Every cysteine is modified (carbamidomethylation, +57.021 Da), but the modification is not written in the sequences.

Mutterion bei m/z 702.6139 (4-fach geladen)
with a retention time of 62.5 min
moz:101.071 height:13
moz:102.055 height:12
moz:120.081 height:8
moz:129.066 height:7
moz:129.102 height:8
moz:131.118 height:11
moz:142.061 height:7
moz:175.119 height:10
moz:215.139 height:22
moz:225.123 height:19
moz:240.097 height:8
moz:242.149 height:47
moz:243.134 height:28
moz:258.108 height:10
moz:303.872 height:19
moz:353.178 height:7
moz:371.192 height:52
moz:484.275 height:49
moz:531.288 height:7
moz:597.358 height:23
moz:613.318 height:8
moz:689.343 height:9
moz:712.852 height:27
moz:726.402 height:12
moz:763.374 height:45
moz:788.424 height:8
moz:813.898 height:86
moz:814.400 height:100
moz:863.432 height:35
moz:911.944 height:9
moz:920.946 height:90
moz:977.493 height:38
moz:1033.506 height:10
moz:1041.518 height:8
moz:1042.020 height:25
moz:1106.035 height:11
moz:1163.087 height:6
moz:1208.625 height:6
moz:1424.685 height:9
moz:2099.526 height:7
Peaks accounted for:
y1	175.119
y4	531.288
y6	788.424
y9	1208.625
y11	1424.685
y11²⁺	712.852
y12²⁺	763.374
y13²⁺	813.898
y14²⁺	863.432
y15²⁺	920.946
y16²⁺	977.493
y17²⁺	1041.518
y18²⁺	1106.035
b2	242.149
b3	371.192
b4	484.275
b5	597.358
b6	726.402
y15-H2O²⁺	911.944
b2-NH3	225.123
b3-H2O	353.178
int(EI-CO)	215.139
int(QE-H2O)	240.097
int(EI)	243.134
int(QE)	258.108
Q immonium	101.071
E immonium	102.055
y13²⁺ 13C	814.400
ID: IQEIIEQLDVTTSEYEKEKLNER 99%
Mods: none; Molecular formula: C121H199N31O45; Calculated monoisotopic mass: 2806.4236 Da; Matched intensity: 86%; Bond coverage: 15 of 22; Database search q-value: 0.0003; Taxon: Homo sapiens; Precursor neutral mass: 2806.426 Da

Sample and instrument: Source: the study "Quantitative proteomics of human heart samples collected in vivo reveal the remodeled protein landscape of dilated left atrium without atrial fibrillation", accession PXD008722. Species of origin: Homo sapiens. Sample details: material: right atrium biopsy; clinical group: mitral valve regurgitation; fraction: 12. Digestion of the proteins employed trypsin. Acquired on Q Exactive with HCD.